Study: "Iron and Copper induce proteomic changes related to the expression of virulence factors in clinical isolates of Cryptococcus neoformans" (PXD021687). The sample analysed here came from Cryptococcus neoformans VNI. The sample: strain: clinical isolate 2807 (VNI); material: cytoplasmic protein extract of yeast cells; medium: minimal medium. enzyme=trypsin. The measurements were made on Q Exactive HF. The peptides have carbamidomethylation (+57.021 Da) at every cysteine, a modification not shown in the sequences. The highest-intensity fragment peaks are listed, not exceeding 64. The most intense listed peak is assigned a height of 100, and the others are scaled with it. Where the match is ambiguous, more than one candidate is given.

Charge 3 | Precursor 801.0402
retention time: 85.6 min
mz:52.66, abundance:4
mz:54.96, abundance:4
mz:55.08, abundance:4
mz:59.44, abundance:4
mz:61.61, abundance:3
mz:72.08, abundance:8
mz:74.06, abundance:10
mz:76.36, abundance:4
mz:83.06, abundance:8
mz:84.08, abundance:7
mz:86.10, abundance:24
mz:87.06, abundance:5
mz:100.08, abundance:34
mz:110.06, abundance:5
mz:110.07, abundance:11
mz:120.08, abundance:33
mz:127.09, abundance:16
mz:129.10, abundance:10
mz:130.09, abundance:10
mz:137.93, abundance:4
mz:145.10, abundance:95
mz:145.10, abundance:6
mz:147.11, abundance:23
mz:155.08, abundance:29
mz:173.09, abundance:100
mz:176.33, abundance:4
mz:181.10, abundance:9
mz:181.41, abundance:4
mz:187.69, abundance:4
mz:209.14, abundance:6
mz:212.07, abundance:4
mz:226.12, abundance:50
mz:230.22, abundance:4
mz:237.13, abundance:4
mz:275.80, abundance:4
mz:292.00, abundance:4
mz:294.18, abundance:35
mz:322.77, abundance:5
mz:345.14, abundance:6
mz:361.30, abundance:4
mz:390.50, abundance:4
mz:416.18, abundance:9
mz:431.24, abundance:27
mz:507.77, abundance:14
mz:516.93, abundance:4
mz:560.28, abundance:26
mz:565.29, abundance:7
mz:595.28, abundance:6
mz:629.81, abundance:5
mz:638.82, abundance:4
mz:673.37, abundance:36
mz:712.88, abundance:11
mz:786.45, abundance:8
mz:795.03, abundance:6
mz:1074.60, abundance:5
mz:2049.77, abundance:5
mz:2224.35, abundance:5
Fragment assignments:
147.11,y1+
74.06,y1++
294.18,y2+
431.24,y3+
560.28,y4+
673.37,y5+
786.45,y6+
507.77,y8++
565.29,y9++
638.82,y10++
173.09,b2+
416.18,b5+
129.10,y1-H2O+
130.09,y1-NH3+
629.81,y10-H2O++
155.08,b2-H2O+
226.12,b3-H2O+
145.10,a2+
795.03,prec-H2O+++
345.14,int. TAGD
84.08,immonium K-NH3
86.10,immonium L/I
87.06,immonium N
110.07,immonium H
120.08,immonium F
Sequence: ATAGDTHLGGEDFDNNLLEHFK, probability 99%
PTMs: none | Calculated mass: 2400.0982 Da | Precursor error: +0.2 ppm | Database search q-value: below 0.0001 | Taxon: Cryptococcus neoformans | Neutral mass: 2400.099 Da | Residues the ladder does not order: A1-T2, A3-D5, T6-D12